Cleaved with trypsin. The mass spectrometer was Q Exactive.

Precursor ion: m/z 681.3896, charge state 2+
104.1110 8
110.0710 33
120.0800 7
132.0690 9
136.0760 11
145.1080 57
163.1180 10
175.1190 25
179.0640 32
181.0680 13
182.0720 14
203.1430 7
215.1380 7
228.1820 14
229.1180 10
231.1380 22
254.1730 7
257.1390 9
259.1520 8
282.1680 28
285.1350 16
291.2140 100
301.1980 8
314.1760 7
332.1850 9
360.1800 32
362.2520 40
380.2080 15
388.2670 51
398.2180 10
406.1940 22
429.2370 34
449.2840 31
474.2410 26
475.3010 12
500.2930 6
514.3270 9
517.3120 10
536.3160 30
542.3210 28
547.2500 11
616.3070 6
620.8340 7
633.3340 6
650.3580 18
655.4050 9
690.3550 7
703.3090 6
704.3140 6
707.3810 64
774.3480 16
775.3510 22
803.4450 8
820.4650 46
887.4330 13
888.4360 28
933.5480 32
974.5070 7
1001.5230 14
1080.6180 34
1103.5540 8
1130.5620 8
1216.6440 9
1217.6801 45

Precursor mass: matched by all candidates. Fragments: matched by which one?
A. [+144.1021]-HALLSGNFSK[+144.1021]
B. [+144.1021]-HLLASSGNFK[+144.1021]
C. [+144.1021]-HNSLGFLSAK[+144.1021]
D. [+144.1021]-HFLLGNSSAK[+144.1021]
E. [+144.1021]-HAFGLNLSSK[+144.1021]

D

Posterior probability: 99%
Peak assignments: 291.2140 = y(1), 362.2520 = y(2), 449.2840 = y(3), 536.3160 = y(4), 650.3580 = y(5), 707.3810 = y(6), 820.4650 = y(7), 933.5480 = y(8), 1080.6180 = y(9), 282.1680 = b(1), 429.2370 = b(2), 542.3210 = b(3), 655.4050 = b(4), 633.3340 = y(5)-NH3, 690.3550 = y(6)-NH3, 803.4450 = y(7)-NH3, 254.1730 = a(1), 514.3270 = a(3), 110.0710 = immonium H, 120.0800 = immonium F, 145.1080 = whole tag